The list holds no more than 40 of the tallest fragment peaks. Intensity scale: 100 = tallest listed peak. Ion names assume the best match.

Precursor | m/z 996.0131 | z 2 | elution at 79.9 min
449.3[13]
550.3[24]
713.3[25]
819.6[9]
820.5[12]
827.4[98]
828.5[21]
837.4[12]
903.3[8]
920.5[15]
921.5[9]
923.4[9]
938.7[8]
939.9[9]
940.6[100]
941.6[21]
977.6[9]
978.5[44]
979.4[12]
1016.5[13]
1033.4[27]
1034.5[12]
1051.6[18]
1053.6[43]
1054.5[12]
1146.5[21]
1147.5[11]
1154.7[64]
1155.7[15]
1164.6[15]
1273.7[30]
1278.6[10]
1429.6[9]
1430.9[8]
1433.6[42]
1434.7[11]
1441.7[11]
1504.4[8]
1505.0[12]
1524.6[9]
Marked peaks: 1273.7 [y11], 1433.6 [y12 +C[Carbamidomethyl]], 1505.0 [y13 +A], 1434.7 [y12 13C]
Plausible peptides:
#1 ITASNAC[Carbamidomethyl]LTIINYTSNTK[Label:13C(6)] [tentative, 45%]
Measured neutral mass: 1990.012 Da

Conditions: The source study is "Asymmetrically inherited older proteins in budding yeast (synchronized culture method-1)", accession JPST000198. The biological source of the sample is Saccharomyces cerevisiae. Experimental condition: material: mother cells; treatment: alpha-factor synchronization; time: one cell cycle after G1 release; fraction: fraction 22. Cleaved with trypsin. The instrument in this experiment was LTQ Orbitrap. Fragment masses are of low resolution, good to about 0.5 m/z.